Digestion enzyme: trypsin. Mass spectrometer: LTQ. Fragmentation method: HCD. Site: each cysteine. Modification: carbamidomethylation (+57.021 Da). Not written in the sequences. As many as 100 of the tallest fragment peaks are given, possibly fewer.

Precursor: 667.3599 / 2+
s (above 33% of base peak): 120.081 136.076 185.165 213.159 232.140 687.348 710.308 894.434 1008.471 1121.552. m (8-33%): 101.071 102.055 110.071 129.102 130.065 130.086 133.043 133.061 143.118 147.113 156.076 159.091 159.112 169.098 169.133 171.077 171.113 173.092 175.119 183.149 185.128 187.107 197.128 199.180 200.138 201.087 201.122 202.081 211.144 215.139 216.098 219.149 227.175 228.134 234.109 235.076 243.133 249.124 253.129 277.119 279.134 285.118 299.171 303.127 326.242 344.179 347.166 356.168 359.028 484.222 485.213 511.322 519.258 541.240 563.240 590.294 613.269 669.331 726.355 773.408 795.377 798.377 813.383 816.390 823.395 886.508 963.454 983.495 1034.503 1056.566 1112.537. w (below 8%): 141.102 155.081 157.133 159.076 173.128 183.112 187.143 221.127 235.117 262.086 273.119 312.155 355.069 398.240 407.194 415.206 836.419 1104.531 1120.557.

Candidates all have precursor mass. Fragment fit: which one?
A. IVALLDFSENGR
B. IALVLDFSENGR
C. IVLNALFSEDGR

C, sequence IVLNALFSEDGR.

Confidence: very strong
Explained peaks:
175.119 → y1
232.140 → y2
347.166 → y3
563.240 → y5
710.308 → y6
823.395 → y7
894.434 → y8
1008.471 → y9
1121.552 → y10
213.159 → b2
326.242 → b3
511.322 → b5
1104.531 → y10-17
185.165 → a2
299.171 → internal LNA
398.240 → internal VLNA
102.055 → immonium E
120.081 → immonium F